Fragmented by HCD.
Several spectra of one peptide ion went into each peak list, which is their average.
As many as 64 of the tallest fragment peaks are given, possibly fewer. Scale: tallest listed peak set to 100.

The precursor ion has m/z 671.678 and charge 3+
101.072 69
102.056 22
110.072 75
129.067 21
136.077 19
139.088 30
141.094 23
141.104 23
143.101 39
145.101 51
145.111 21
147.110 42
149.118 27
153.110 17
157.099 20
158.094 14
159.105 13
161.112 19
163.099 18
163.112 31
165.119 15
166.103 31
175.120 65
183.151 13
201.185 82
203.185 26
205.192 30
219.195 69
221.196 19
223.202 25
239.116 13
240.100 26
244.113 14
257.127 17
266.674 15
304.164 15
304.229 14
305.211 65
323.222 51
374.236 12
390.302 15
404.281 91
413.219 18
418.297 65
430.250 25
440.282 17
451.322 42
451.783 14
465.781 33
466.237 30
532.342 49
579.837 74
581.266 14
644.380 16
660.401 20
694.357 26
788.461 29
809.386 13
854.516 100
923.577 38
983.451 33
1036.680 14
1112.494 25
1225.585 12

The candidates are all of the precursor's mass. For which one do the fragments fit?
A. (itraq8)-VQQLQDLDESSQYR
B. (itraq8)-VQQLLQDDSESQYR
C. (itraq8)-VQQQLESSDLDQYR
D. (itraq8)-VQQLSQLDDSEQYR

C, sequence (itraq8)-VQQQLESSDLDQYR. Per candidate, the matched b and y ions number 6 for A, 5 for B, 12 for C and 5 for D.

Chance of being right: 99%
Matched peaks:
ion	m/z
immonium Q	101.072
immonium E	102.056
immonium Y	136.077
y1-NH3	158.094
y1	175.120
intact tag	305.211
b1	404.281
y3	466.237
b2	532.342
y4	581.266
b3	660.401
y5	694.357
b4	788.461
y6	809.386
y8	983.451
y9	1112.494
y10	1225.585